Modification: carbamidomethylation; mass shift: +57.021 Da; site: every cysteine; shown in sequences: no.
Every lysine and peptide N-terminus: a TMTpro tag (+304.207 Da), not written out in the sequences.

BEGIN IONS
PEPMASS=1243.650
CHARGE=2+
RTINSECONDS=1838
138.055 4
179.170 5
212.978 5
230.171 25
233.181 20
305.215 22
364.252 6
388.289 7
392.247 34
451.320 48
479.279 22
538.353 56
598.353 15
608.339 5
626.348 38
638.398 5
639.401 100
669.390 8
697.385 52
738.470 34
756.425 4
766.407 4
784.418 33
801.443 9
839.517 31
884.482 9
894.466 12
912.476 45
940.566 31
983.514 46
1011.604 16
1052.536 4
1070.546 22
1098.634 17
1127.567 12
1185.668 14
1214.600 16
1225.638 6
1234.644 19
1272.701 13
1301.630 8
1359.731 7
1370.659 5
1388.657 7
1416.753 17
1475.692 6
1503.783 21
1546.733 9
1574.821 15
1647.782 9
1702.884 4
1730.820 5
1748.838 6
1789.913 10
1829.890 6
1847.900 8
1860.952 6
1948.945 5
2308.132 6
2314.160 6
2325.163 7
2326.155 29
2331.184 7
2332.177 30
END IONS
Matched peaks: 305.22 -> intact tag | 364.25 -> a1 | 392.25 -> b1 | 451.32 -> y1 | 479.28 -> b2 | 538.35 -> y2 | 598.35 -> a3 | 608.34 -> b3-H2O | 626.35 -> b3 | 639.40 -> y3 | 669.39 -> a4 | 697.39 -> b4 | 738.47 -> y4 | 756.43 -> a5 | 766.41 -> b5-H2O | 784.42 -> b5 | 839.52 -> y5 | 884.48 -> a6 | 894.47 -> b6-H2O | 912.48 -> b6 | 940.57 -> y6 | 983.51 -> b7 | 1011.60 -> y7 | 1052.54 -> b8-H2O | 1070.55 -> b8 | 1098.63 -> y8 | 1127.57 -> b9 | 1185.67 -> y9 | 1214.60 -> b10 | 1234.64 -> prec-H2O++ | 1272.70 -> y10 | 1301.63 -> b11 | 1359.73 -> y11 | 1370.66 -> b12-H2O | 1388.66 -> b12 | 1416.75 -> y12 | 1475.69 -> b13 | 1503.78 -> y13 | 1546.73 -> b14 | 1574.82 -> y14 | 1647.78 -> b15 | 1702.88 -> y15 | 1730.82 -> b16-H2O | 1748.84 -> b16 | 1789.91 -> y16 | 1829.89 -> b17-H2O | 1847.90 -> b17 | 1860.95 -> y17 | 1948.95 -> b18
Potential peptides:
1. SSFASQASGSSSSATTVTSK [0.99]
PTMs: only the fixed ones
Formula: C91[13C]14H174N24[15N]4O40
Monoisotopic mass: 2485.2793 Da
Explained intensity: 85%
Backbone bonds with an ion: 19 of 19
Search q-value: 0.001
Specificity: one end was not made by the enzyme
Residues whose order the peaks leave open: none

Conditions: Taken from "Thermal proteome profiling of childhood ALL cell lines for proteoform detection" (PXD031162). The origin of the sample is Homo sapiens. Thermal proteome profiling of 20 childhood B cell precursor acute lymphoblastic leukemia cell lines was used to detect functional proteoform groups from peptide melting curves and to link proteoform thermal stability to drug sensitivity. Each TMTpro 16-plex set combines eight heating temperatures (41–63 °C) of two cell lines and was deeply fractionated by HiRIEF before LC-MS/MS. The peptides come from proteins digested with trypsin. These are HCD spectra acquired on Q Exactive HF.